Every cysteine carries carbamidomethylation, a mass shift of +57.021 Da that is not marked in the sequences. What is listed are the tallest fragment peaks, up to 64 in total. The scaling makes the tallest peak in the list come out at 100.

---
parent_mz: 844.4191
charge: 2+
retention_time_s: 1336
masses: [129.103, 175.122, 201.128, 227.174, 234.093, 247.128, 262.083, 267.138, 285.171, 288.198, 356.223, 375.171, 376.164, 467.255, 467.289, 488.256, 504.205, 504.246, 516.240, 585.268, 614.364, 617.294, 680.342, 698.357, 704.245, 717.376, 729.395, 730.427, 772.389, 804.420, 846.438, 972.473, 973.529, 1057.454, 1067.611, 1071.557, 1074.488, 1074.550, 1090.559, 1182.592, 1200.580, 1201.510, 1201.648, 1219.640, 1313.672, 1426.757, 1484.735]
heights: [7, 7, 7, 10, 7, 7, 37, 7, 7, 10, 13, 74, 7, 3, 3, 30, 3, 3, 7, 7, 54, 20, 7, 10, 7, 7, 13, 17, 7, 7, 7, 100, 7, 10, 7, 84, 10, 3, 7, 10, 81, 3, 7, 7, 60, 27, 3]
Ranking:
1) TCLLEVENDPTQLR: 99%
Elemental formula: C70H118N20O26S
Error: -0.6 ppm
Intensity explained: 78%
Bond coverage: 9 of 13
Fragment assignments:
175.122 → y1
227.174 → internal LL
234.093 → a2
262.083 → b2
288.198 → y2
375.171 → b3
488.256 → b4
614.364 → y5
617.294 → b5
698.357 → b6-H2O
729.395 → y6
972.473 → y8
1057.454 → b9-NH3
1071.557 → y9
1074.488 → b9
1182.592 → y10-H2O
1200.580 → y10
1313.672 → y11
1426.757 → y12

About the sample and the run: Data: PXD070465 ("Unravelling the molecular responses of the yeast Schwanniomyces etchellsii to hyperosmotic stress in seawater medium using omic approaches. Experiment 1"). Experimental condition: organism: Schwanniomyces etchellsii; strain: CECT 11406; material: yeast cells. Protein cleavage by trypsin. The spectra were recorded on TripleTOF 6600+.